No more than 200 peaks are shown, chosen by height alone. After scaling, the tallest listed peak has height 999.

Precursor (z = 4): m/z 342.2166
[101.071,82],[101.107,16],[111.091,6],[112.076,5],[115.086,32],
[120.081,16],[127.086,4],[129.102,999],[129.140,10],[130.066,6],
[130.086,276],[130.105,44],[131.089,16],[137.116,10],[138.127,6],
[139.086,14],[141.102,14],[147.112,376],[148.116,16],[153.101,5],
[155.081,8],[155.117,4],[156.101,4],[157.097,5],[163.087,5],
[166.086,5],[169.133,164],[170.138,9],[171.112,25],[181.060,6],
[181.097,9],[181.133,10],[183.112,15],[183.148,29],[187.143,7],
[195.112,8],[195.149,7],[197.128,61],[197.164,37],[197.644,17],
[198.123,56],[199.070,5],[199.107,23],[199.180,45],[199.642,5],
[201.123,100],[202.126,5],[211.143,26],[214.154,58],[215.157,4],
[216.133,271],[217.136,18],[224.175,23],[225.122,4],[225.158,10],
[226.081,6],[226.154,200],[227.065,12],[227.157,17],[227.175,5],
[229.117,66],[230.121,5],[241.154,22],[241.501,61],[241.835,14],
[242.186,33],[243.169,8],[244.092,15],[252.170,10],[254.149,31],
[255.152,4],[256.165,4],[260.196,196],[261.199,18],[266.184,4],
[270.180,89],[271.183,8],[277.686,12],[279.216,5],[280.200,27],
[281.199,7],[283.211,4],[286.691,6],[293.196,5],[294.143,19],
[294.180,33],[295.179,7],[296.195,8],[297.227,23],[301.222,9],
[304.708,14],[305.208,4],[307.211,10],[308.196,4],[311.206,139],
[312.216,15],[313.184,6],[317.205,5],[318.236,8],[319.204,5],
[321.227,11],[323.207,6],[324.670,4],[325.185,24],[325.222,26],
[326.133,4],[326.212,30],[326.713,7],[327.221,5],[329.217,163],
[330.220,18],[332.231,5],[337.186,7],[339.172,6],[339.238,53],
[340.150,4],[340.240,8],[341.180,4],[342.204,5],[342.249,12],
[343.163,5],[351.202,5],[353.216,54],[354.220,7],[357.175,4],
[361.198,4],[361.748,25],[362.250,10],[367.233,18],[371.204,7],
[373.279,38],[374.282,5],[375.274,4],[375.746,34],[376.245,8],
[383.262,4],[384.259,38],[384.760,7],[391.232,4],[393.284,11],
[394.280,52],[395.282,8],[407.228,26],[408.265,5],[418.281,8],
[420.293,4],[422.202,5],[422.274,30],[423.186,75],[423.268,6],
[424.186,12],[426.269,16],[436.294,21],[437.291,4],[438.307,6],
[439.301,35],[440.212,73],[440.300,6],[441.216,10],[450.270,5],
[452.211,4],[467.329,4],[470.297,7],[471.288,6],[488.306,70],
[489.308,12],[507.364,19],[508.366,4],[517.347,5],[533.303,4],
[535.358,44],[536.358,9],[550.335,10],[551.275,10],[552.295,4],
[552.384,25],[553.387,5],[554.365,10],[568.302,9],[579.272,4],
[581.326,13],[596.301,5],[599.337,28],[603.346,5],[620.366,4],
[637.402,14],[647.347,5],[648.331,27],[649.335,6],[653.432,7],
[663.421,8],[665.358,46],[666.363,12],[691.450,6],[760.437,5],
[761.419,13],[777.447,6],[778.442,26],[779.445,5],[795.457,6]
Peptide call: SKLPKPVQDLIK (confident, 99%)
Mods: none
Chemical formula: C63H112N16O17
Theoretical neutral mass: 1364.8391 Da
Explained intensity: 57%
Backbone bonds with an ion: 10 of 11
Observed mass: 1364.837 Da
Annotation:
mz,ion
101.071,Imm-Q
101.107,Imm-K
129.102,y1-H2O
130.086,y1-NH3
131.089,y1-NH3 M+1
147.112,y1
148.116,y1 M+1
187.143,y3^2
198.123,b2-H2O
199.107,b2-NH3
216.133,b2
217.136,b2 M+1
242.186,y2-H2O
243.169,y2-NH3
260.196,y2
261.199,y2 M+1
277.686,b5^2
301.222,a3
311.206,b3-H2O
317.205,b6-H2O^2
323.207,int. PKP
325.185,int. PVQ
325.222,int. KPV
326.212,b6^2
326.713,b6^2 M+1
329.217,b3
330.220,b3 M+1
339.238,int. KLP
340.240,int. KLP M+1
357.175,int. QDL
367.233,b7-NH3^2
373.279,y3
374.282,y3 M+1
375.746,b7^2
376.245,b7^2 M+1
422.274,int. PKPV
426.269,b4
440.212,int. PVQD
441.216,int. PVQD M+1
467.329,int. KLPK
470.297,y4-H2O
488.306,y4
489.308,y4 M+1
550.335,int. PKPVQ
554.365,b5
599.337,y5-NH3
665.358,int. PKPVQD
666.363,int. PKPVQD M+1
795.457,y7-NH3

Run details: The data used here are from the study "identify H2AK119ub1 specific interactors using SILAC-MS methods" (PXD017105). The analysed material came from Homo sapiens. Recorded for this sample: strain: HEK293T; material: nuclear extract pull-down; extract: mononucleosome pull-down, in-gel digest; bait: H2AK119ub1 mononucleosome and unmodified H2A mononucleosome mixed. Proteolytic enzyme: trypsin. Run on Q Exactive, fragmented with HCD.